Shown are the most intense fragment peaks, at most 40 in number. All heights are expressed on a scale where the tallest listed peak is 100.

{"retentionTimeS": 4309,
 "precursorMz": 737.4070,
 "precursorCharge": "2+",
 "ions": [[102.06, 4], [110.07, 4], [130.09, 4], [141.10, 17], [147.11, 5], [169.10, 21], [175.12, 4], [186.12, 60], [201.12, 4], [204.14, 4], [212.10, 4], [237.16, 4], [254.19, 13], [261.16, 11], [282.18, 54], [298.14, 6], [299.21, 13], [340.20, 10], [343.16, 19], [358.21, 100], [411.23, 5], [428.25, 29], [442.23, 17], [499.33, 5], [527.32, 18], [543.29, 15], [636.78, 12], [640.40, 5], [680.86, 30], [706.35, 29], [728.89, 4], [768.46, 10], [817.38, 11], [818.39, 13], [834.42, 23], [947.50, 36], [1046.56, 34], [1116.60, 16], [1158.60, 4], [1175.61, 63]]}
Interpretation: LK(cam)EVLQYNAPGGK
Est. probability: 75%
Observed mass: 1472.799 Da
Matched peaks: 102.06 (immonium E); 130.09 (y1-17); 141.10 (internal AP-28); 147.11 (y1); 169.10 (internal AP); 186.12 (y2-18); 204.14 (y2); 212.10 (internal PGG); 261.16 (y3); 282.18 (b2-17); 299.21 (b2); 340.20 (y4-18); 358.21 (y4); 428.25 (b3); 499.33 (a4); 527.32 (b4); 543.29 (y6); 640.40 (b5); 680.86 (y12^2+); 706.35 (y7); 728.89 (prec-17^2+); 768.46 (b6); 817.38 (y8-17); 834.42 (y8); 947.50 (y9); 1046.56 (y10); 1116.60 (b9); 1175.61 (y11)

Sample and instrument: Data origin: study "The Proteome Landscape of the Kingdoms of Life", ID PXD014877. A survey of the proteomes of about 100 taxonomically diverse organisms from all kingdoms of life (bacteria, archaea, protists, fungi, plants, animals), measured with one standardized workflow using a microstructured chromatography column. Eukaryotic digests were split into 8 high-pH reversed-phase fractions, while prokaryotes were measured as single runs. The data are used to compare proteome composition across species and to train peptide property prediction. The sample: organism: Gallus gallus; fraction: high-pH fraction 7. The proteins had been digested by trypsin. Mass spectrometer: Q Exactive. Fragmentation method: HCD.